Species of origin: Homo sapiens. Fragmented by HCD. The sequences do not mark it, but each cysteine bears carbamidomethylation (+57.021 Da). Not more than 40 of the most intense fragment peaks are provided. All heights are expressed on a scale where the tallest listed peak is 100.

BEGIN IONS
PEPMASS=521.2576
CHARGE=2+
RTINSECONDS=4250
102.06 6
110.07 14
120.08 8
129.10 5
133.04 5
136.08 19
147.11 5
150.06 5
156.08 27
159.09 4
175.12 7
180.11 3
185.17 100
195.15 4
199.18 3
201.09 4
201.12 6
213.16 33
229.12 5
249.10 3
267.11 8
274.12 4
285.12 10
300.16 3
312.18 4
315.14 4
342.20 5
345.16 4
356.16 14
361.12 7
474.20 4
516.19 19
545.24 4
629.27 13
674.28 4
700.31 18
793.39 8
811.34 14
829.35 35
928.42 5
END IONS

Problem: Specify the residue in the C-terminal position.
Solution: Residue: histidine (H).

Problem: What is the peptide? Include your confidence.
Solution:
* LVEALCAEH: 99%

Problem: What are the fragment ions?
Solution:
y_1 +H 156.08
y_2 +E 285.12
y_3 +A 356.16
y_4 +C 516.19
y_5 +L 629.27
y_5 2+ 315.14
y_6 +A 700.31
y_7 +E 829.35
y_8 +V 928.42
b_2 +LV 213.16
b_3 +E 342.20
y_2-H2O 267.11
y_7-H2O 811.34
b_2-H2O 195.15
a_2 185.17
internal EA 201.09
internal VE-CO 201.12
internal VE 229.12
internal LC 274.12
internal VEA 300.16
internal ALC 345.16
internal CAE 361.12
internal EALC 474.20
E immonium 102.06
H immonium 110.07
C(cam) immonium 133.04

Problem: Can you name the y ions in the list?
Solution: y1, y2, y3, y4, y5, y6, y7 and y8.

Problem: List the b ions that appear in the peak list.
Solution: b2 and b3.

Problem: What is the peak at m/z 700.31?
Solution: At m/z 700.31 the ion is y_6, which denotes the last 6 residues (ALCAEH), charge 1+.

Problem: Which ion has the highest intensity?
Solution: Ion a_2 is the peak at m/z 185.17: the first 2 residues (LV), charge 1+, minus CO.